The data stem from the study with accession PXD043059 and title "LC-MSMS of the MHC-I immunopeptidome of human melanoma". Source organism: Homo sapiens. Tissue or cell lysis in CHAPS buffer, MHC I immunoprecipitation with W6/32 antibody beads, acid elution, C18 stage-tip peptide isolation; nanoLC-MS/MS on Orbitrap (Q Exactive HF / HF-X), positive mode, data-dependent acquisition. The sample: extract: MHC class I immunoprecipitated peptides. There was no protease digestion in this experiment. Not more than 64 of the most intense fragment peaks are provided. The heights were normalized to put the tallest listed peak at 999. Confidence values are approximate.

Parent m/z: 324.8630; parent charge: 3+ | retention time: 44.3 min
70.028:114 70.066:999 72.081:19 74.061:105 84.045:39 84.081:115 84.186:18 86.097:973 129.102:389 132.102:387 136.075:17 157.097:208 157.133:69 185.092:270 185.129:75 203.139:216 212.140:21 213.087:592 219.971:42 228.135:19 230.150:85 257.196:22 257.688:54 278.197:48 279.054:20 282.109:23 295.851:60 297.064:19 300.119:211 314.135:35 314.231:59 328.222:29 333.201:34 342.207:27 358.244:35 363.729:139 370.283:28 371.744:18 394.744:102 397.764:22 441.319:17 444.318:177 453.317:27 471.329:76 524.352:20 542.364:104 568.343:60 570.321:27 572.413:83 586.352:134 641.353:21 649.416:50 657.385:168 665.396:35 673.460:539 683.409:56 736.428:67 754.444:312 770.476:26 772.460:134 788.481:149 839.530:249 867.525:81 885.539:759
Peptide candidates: {"SPDTKKIAL": "confident"}
Error: +2.1 ppm | Intensity explained: 72% | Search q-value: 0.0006 | Protein match: TBC1 domain family member 1 (TBC1D1, Q86TI0) | Location: 304-312 | Organism: Homo sapiens | Precursor neutral mass: 971.567 Da
Marked peaks:
70.028 114 none
70.066 999 imm(P)
72.081 19 none
74.061 105 imm(T)
84.045 39 none
84.081 115 imm(K-NH3)
84.186 18 none
86.097 973 imm(L/I)
129.102 389 none
132.102 387 y1
136.075 17 none
157.097 208 a2
157.133 69 none
185.092 270 b2
185.129 75 y2-H2O
203.139 216 y2
212.140 21 int. TK-H2O
213.087 592 int. PD
219.971 42 none
228.135 19 none
230.150 85 int. TK
257.196 22 int. KK
257.688 54 none
278.197 48 y5-NH3++
279.054 20 none
282.109 23 b3-H2O
295.851 60 y8+++
297.064 19 none
300.119 211 b3
314.135 35 int. PDT
314.231 59 none
328.222 29 none
333.201 34 none
342.207 27 none
358.244 35 int. TKK
363.729 139 none
370.283 28 int. KKI
371.744 18 none
394.744 102 y7++
397.764 22 none
441.319 17 int. KKIA
444.318 177 y4
453.317 27 none
471.329 76 int. TKKI
524.352 20 none
542.364 104 none
568.343 60 none
570.321 27 int. PDTKK
572.413 83 y5
586.352 134 none
641.353 21 none
649.416 50 none
657.385 168 none
665.396 35 none
673.460 539 y6
683.409 56 int. PDTKKI
736.428 67 none
754.444 312 none
770.476 26 y7-H2O
772.460 134 none
788.481 149 y7
839.530 249 none
867.525 81 y8-H2O
885.539 759 y8